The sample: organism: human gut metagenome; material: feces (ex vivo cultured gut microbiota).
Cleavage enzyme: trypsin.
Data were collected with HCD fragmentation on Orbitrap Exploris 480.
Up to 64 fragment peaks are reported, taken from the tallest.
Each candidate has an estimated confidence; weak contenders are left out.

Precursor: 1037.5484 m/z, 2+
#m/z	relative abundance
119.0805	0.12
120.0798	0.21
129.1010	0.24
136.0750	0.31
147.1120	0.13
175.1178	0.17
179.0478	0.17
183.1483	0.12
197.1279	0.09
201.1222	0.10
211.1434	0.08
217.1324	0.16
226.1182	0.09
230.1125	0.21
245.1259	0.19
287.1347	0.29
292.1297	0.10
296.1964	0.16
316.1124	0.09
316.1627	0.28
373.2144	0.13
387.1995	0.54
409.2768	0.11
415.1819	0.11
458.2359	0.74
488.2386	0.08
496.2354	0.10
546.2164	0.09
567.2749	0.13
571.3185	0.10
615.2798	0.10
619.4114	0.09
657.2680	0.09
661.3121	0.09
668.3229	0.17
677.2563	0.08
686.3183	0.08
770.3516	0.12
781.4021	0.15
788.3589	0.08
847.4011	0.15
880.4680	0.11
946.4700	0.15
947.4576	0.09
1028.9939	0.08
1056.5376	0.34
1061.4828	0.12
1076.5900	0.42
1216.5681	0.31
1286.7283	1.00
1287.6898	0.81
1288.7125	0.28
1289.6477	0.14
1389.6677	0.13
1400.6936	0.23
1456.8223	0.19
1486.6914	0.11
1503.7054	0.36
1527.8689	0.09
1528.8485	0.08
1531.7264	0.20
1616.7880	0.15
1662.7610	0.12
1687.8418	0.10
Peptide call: TQGMEAGLPIPVVITAYADK
Assignment confidence: 99%
Other candidates: n/a
Elemental formula: C93H152N22O29S | Precursor mass error: +0.3 ppm | Share of listed intensity explained: 34% | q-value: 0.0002 | Precursor neutral mass: 2073.082 Da | Order not fixed by the main ion series: T1-Q2, M4-E5, G7-L8, P9-I10, P11-V12, Y17-D19
Peak identities: 129.1010 (y1-H2O), 136.0750 (imm Y), 147.1120 (y1), 230.1125 (b2), 287.1347 (b3), 296.1964 (internal PVV), 409.2768 (internal IPVV), 496.2354 (y4), 567.2749 (y5), 619.4114 (internal PIPVVI), 657.2680 (b7-H2O), 668.3229 (y6), 770.3516 (b8-H2O), 781.4021 (y7), 788.3589 (b8), 880.4680 (y8), 1076.5900 (y10), 1286.7283 (y12), 1456.8223 (y14), 1527.8689 (y15)